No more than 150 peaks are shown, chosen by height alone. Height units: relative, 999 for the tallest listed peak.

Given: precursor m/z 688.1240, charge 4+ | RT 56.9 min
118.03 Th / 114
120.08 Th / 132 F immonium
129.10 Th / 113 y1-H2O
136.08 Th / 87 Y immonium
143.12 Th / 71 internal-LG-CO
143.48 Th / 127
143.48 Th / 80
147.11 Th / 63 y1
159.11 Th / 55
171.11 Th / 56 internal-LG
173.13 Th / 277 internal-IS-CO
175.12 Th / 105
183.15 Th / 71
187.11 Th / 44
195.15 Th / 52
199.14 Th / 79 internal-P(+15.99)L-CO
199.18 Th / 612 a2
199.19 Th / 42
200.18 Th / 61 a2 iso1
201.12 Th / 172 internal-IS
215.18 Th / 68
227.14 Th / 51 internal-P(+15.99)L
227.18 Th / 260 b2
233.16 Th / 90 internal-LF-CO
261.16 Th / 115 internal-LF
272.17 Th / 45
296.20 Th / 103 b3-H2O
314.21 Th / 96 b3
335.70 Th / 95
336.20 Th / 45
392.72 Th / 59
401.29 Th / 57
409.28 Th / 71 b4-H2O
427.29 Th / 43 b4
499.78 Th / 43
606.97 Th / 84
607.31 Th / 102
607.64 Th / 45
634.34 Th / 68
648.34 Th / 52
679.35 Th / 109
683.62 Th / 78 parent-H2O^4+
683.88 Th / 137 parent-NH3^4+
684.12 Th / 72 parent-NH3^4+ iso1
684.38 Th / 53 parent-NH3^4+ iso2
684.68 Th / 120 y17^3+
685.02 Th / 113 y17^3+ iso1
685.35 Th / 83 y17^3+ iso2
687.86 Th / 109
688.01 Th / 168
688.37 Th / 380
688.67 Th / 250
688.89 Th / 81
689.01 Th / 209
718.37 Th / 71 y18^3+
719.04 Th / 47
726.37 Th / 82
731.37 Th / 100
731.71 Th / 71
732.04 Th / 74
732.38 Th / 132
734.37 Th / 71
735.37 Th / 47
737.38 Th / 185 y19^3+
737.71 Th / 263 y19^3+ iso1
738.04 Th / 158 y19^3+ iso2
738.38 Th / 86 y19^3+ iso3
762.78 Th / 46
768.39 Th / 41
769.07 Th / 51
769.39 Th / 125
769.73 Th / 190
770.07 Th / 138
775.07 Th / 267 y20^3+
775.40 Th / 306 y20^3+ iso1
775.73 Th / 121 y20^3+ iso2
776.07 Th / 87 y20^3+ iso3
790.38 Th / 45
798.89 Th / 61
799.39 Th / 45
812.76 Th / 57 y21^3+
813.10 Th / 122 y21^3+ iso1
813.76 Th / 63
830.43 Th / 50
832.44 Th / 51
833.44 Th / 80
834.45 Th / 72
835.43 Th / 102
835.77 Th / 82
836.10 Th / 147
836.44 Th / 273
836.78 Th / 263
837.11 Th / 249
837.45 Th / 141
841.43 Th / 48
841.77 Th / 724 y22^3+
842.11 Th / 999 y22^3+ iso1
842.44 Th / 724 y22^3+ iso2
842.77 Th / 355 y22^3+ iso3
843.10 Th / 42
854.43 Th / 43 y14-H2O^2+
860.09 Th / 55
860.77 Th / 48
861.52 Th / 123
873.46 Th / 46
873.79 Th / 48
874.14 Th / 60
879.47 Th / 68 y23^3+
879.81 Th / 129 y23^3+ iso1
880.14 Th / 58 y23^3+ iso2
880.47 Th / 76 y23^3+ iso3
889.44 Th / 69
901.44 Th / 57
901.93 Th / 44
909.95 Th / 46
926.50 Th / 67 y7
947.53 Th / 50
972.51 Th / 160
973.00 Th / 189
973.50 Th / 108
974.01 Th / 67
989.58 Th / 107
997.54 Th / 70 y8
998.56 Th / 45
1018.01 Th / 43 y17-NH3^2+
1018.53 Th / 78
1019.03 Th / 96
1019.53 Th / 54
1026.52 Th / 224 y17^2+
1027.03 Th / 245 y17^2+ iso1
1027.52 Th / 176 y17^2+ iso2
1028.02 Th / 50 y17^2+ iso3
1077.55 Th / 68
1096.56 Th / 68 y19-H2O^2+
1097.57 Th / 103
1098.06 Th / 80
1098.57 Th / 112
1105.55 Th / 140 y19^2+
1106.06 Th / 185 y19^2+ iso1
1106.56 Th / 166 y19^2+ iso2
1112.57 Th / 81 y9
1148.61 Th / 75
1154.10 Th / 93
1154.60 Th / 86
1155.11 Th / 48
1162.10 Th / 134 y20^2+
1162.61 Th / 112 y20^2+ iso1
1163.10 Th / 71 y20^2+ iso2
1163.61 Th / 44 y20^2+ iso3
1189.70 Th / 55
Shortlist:
* IISILGTPTKLENEQDAYSRP(+15.99)LFK (very low, 35%)
Precursor neutral mass: 2748.467 Da

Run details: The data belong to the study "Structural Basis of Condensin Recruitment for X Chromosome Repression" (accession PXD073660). Material from Caenorhabditis elegans was analysed. Sample conditions: treatment: BS3 cross-linking; dose: 0.5 mM BS3; extract: in-gel trypsin digest of cross-linked bands. Digestion: trypsin. Acquisition was done on Orbitrap Ascend.